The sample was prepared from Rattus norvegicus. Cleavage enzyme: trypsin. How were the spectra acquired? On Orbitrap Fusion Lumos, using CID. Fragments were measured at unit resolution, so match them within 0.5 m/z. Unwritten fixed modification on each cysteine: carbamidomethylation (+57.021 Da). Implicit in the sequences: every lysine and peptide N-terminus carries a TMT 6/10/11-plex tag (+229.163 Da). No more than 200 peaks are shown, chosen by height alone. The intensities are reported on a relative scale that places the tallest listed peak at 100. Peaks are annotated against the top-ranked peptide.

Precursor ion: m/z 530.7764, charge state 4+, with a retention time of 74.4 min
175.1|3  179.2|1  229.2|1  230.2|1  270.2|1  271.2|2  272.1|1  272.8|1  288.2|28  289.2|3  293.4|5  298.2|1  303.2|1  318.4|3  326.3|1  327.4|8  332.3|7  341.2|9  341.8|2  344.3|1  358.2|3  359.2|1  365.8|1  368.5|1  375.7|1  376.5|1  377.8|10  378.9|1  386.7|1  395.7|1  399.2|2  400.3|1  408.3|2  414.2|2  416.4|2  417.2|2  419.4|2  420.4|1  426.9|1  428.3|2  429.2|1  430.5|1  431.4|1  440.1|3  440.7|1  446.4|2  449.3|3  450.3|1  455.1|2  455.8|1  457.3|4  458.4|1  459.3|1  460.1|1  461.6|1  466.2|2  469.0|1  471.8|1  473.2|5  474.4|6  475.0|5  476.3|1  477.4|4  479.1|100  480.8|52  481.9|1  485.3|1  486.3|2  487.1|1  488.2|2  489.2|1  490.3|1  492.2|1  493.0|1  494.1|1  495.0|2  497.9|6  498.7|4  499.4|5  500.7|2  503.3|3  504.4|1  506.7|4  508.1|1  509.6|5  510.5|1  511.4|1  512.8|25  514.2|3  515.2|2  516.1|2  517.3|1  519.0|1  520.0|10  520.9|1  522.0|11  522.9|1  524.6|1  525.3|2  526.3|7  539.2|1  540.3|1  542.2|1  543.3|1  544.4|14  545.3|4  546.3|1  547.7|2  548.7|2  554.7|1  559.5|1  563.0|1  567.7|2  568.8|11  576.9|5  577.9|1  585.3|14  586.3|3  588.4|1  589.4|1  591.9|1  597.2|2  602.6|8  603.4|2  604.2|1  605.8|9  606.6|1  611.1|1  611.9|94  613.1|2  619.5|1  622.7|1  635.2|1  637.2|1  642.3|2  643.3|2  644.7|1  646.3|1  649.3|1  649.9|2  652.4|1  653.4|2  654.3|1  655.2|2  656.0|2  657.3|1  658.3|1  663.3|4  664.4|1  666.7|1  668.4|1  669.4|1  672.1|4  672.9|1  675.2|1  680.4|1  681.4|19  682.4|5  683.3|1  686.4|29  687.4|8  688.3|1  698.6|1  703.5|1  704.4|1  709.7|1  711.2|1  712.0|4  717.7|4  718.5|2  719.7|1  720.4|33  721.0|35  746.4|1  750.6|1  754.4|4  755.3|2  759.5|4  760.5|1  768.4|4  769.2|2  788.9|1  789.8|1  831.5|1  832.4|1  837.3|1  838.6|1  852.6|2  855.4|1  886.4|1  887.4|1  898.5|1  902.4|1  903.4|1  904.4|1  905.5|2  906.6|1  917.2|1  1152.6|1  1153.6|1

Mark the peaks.
175.1  y(1) +R
288.2  y(2) +L
488.2  y(4) +AE
585.3  y(5) +P
686.4  y(6) +T
720.4  y(12)²⁺
480.8  y(12)³⁺
358.2  b(1) +Q
457.3  b(2) +V
544.4  b(3) +S
681.4  b(4) +H
341.2  b(4)²⁺
611.9  b(8)²⁺
479.1  b(10)³⁺ +PD
768.4  b(11)²⁺ +T
512.8  b(11)³⁺
852.6  b(13)²⁺ +PA
568.8  b(13)³⁺
271.2  y(2)-NH3
359.2  b(1)+i
458.4  b(2)+i
489.2  y(4)+i
545.3  b(3)+i
586.3  y(5)+i
682.4  b(4)+i
687.4  y(6)+i

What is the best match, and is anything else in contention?
1. QVSHPCRQPDTPAELR	99%